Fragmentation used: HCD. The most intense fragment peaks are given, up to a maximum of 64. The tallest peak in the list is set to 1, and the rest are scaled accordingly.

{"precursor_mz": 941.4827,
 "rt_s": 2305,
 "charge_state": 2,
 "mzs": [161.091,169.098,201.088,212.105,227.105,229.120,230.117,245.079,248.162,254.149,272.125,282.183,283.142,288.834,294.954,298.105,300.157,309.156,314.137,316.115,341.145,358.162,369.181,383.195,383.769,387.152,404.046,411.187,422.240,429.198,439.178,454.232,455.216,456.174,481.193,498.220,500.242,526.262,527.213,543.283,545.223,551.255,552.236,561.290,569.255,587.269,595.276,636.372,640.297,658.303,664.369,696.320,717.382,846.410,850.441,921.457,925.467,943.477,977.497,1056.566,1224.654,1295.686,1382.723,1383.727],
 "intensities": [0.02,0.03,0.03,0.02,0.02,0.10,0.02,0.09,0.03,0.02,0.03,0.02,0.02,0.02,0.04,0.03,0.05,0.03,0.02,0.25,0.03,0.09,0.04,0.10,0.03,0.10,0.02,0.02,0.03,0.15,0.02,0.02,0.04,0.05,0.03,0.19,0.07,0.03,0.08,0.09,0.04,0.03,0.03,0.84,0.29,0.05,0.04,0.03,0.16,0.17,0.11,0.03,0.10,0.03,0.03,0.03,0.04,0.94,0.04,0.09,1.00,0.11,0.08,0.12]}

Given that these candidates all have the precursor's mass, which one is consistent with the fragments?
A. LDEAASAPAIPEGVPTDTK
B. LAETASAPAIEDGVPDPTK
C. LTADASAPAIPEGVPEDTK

LDEAASAPAIPEGVPTDTK, listed as A.

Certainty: very high, 99%
Annotated peaks: 169.098 -> int(AP), 201.088 -> int(EA), 227.105 -> int(PE), 229.120 -> b2, 245.079 -> int(DE), 248.162 -> y2, 254.149 -> int(GVP), 272.125 -> int(EAA), 282.183 -> int(PAI), 298.105 -> int(DEA-H2O), 314.137 -> int(PTD), 316.115 -> int(DEA), 358.162 -> b3, 383.195 -> int(PEGV), 387.152 -> int(DEAA), 411.187 -> b4-H2O, 429.198 -> b4, 500.242 -> b5, 543.283 -> y5-H2O, 561.290 -> y5, 569.255 -> b6-H2O, 587.269 -> b6, 640.297 -> b7-H2O, 658.303 -> b7, 717.382 -> y7, 925.467 -> y9-H2O, 943.477 -> y9, 1056.566 -> y10, 1224.654 -> y12, 1295.686 -> y13, 1382.723 -> y14, 1383.727 -> y14+i